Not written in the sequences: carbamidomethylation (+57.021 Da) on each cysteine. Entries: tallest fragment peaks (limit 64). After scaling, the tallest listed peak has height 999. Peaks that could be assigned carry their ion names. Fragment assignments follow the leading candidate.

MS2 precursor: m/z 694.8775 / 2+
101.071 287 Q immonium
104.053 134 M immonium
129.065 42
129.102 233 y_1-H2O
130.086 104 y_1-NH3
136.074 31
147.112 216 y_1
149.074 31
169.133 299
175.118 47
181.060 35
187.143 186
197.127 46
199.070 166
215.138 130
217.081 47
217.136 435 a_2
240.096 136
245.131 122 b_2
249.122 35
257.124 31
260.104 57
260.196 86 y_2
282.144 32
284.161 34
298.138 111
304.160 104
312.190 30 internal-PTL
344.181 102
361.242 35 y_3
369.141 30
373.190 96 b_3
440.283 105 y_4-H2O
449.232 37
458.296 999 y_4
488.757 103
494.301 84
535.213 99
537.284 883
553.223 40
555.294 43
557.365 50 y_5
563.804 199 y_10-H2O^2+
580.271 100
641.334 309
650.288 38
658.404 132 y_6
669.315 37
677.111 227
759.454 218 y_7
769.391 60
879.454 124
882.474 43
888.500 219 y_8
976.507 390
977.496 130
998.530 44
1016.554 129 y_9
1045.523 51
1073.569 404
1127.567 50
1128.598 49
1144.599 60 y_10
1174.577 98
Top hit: IMQQETTVPTLK
ID confidence: confident
Competing matches: none
Modified residues: none
Monoisotopic mass: 1387.7381 Da
Bonds covered: 10 of 11
Neutral mass: 1387.740 Da
Residues the ladder does not order: I1-M2
Probable co-eluting peptide: TIEYLQPNPASR/2 at m/z 694.86, with y_1 175.118, b_2 215.138, b_3 344.181, y_6 641.334, y_7 769.391, y_8 882.474, b_10 1127.567, y_10 1174.577

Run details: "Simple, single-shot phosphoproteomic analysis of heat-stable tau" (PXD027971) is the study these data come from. Organisms in this study: Macaca mulatta and Rattus norvegicus. enzyme=trypsin. Spectrometer: Q Exactive.